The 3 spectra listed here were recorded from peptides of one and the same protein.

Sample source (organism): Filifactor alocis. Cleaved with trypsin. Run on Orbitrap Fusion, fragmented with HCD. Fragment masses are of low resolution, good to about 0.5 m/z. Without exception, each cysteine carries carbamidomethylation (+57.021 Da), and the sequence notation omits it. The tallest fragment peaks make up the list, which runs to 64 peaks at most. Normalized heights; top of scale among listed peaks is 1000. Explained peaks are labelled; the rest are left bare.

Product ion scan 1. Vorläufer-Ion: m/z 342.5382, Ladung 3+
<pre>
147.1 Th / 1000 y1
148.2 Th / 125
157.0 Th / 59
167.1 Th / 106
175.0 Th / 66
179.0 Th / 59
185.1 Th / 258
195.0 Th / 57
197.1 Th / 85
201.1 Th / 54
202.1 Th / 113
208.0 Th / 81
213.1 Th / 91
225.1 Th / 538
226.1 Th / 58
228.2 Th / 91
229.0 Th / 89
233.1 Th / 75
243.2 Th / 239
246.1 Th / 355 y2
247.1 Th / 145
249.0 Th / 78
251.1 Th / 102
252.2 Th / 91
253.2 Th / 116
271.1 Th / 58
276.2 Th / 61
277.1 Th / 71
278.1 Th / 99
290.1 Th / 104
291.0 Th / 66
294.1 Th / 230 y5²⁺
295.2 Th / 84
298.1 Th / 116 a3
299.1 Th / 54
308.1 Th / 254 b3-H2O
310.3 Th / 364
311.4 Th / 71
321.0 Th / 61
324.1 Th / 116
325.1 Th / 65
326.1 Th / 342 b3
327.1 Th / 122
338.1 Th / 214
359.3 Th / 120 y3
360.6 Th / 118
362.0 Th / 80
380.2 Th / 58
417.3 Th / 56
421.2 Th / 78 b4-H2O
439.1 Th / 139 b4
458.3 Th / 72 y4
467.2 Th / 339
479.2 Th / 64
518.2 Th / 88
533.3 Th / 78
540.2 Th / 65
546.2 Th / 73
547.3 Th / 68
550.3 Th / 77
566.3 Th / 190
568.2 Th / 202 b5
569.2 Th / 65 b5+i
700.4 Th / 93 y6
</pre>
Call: TSHIEVIVK
Assignment confidence: 99%

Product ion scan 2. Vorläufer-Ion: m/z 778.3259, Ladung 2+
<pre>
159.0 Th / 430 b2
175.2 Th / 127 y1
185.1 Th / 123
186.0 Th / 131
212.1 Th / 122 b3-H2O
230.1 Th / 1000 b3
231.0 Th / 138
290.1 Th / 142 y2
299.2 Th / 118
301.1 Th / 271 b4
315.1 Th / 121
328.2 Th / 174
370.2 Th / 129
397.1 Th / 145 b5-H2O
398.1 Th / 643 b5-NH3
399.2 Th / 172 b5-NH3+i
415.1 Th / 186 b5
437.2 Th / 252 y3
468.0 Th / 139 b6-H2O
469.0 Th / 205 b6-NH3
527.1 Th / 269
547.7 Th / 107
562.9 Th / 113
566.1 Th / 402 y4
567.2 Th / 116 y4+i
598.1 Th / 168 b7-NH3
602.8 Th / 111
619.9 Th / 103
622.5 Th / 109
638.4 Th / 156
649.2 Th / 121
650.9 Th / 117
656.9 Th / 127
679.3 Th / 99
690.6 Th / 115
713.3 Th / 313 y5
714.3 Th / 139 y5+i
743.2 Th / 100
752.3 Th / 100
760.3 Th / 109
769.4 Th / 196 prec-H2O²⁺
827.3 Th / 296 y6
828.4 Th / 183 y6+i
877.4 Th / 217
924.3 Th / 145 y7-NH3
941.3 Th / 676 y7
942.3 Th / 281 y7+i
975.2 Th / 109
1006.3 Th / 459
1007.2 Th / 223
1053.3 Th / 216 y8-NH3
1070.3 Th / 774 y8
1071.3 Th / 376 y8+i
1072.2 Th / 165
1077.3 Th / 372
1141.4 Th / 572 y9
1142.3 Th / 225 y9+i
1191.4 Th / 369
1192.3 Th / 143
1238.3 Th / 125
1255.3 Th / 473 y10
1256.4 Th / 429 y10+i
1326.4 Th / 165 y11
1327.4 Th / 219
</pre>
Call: SAAANAENNFEM(ox)DR
Assignment confidence: 99%

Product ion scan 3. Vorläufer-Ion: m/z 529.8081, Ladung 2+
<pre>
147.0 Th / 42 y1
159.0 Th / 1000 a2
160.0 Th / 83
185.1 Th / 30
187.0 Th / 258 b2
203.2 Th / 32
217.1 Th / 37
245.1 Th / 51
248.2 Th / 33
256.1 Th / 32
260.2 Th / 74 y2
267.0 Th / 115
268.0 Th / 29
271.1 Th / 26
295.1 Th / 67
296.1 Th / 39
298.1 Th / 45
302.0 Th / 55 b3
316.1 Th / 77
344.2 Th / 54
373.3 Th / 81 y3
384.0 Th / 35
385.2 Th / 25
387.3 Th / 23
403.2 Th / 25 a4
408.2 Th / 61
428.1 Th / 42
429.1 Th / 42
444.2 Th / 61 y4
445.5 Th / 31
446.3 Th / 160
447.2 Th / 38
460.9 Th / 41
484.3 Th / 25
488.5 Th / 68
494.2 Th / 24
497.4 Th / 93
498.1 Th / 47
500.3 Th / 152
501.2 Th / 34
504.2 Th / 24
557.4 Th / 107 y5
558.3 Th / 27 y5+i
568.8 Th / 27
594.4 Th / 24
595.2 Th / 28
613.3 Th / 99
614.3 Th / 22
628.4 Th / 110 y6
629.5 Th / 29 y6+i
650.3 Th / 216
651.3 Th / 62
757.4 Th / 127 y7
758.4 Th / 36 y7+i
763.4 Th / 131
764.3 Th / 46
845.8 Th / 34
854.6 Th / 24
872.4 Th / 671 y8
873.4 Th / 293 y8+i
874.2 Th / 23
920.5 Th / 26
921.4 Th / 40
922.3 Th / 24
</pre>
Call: SVDEALAILK
Assignment confidence: 99%

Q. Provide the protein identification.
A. Large ribosomal subunit protein uL22 (rplV, D6GQ67).

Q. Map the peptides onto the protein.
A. SVDEALAILK (32-41), SAAANAENNFEMDR (57-70), TSHIEVIVK (104-112).

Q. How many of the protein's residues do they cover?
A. 29%, that is 33 of 114 residues.